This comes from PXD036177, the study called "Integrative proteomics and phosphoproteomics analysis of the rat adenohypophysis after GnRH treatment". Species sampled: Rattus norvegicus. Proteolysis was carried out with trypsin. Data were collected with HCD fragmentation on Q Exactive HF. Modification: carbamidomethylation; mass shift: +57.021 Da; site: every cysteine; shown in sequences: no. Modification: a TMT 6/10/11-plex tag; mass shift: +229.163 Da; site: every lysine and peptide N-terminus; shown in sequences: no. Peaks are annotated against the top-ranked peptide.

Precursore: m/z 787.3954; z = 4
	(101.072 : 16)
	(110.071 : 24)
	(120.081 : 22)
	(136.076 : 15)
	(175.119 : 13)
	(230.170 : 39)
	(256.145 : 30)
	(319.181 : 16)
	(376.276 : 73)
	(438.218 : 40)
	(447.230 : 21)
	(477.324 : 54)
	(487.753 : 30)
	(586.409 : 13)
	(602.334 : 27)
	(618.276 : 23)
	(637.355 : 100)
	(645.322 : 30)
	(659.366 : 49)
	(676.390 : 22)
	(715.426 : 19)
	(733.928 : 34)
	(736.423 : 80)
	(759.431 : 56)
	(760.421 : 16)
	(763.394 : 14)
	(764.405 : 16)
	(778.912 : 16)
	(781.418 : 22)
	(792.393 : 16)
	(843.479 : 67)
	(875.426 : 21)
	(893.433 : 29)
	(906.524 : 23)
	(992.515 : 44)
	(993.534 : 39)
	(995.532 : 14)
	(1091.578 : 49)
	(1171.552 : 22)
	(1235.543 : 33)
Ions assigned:
637.355: y3
736.423: y4
376.276: y1
477.324: y2
1091.578: b8
992.515: b7
230.170: whole tag
645.322: b4
893.433: b6
906.524: y6
120.081: immonium F
875.426: b6-H2O
319.181: y3++
101.072: immonium Q
792.393: b5
Top candidate: TGPCFTVVSNQM[Oxidation]CQGQLSGIVCTK
P(correct): 0.90
Mods: oxidation on M12; Precursor mass error: +2.9 ppm; Matched intensity: 47%; Species: Rattus norvegicus; Order taken from the database: T1-C4, S9-S18, G19-I20